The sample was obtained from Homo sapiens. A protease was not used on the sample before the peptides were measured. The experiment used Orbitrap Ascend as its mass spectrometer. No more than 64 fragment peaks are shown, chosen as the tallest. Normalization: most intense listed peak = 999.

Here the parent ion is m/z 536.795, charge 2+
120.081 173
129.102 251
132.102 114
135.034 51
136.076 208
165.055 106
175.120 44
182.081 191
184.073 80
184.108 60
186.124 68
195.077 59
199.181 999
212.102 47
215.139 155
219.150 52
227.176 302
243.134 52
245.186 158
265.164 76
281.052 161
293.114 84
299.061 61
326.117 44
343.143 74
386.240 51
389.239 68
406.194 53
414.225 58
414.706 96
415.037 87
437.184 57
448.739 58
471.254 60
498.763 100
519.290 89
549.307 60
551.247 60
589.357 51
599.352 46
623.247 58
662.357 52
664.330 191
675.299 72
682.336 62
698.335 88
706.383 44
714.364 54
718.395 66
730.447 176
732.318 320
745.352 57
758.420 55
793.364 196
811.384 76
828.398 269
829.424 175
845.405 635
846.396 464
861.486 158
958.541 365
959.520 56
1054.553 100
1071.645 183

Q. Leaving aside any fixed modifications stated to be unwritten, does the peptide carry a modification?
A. No modifications to list.

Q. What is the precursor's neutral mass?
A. Result 1071.575 Da; calc: (m/z − 1.00728) × 2.

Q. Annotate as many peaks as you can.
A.
ion	m/z
y1+	132.10
y2+	245.19
y7+	730.45
y8+	861.49
y9+	958.54
b2+	212.10
b3+	343.14
b8+	828.40
b8++	414.71
y2-H2O+	227.18
b2-NH3+	195.08
b3-NH3+	326.12
b7-H2O+	682.34
b8-NH3+	811.38
b8-NH3++	406.19
a2+	184.11

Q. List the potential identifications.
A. NPMKAGTQLL
Confidence in the match: secure